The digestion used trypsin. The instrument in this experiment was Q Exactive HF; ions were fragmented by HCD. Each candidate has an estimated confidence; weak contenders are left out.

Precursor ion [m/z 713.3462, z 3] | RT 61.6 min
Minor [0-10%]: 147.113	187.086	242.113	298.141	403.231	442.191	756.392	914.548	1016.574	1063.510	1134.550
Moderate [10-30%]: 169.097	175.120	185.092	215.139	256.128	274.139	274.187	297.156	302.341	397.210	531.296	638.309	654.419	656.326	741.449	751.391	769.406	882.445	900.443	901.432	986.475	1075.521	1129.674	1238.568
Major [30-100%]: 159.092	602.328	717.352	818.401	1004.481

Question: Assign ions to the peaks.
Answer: [(159.092, "immonium W"), (818.401, "y7"), (717.352, "y6"), (1004.481, "y8"), (602.328, "y5"), (900.443, "b9"), (1075.521, "y9"), (274.187, "y2"), (175.120, "y1"), (769.406, "b8"), (169.097, "internal-PA"), (751.391, "b8-H2O"), (882.445, "b9-H2O"), (531.296, "y4"), (638.309, "b7-H2O"), (986.475, "y8-H2O"), (656.326, "b7"), (215.139, "internal-TL"), (1238.568, "y10"), (298.141, "internal-PAE"), (1063.510, "b10"), (242.113, "b3"), (1134.550, "b11"), (403.231, "y3"), (442.191, "b5")]

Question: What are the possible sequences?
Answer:
1. SGPAETLLMYAWTDAQEVR [99%]